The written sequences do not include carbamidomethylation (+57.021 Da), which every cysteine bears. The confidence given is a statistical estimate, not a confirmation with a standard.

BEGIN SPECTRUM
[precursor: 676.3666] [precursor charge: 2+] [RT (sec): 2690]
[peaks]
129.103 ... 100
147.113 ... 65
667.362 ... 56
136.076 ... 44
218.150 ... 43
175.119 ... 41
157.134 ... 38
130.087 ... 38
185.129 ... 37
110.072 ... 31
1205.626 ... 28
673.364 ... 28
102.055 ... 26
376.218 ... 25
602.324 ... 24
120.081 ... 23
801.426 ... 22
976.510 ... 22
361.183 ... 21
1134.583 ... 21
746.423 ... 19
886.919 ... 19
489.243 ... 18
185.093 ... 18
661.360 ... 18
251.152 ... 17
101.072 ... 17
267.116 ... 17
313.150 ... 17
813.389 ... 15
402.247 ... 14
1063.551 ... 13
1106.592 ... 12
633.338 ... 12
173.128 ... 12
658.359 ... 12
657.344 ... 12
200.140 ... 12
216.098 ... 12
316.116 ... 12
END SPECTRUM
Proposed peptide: unassigned
Measured neutral mass: 1350.719 Da

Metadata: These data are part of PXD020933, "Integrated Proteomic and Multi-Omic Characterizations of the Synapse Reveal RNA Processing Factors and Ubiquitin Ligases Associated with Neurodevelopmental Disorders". The study covers Homo sapiens and Mus musculus. The study maps the composition of the excitatory synapse by proteomics of postsynaptic density (PSD) preparations from human iPSC-derived induced neurons and third-trimester fetal human cortex. It also maps the interactors of the neurodevelopmental disorder proteins CUL3 and DDX3X by immunoprecipitation from adult mouse cortex, with IgG as control. The sample: strain: hiPSC-derived induced neurons; material: induced neurons; time: 3 weeks; extract: postsynaptic density fraction. Enzyme used for proteolysis: trypsin. Instrument: Q Exactive, HCD.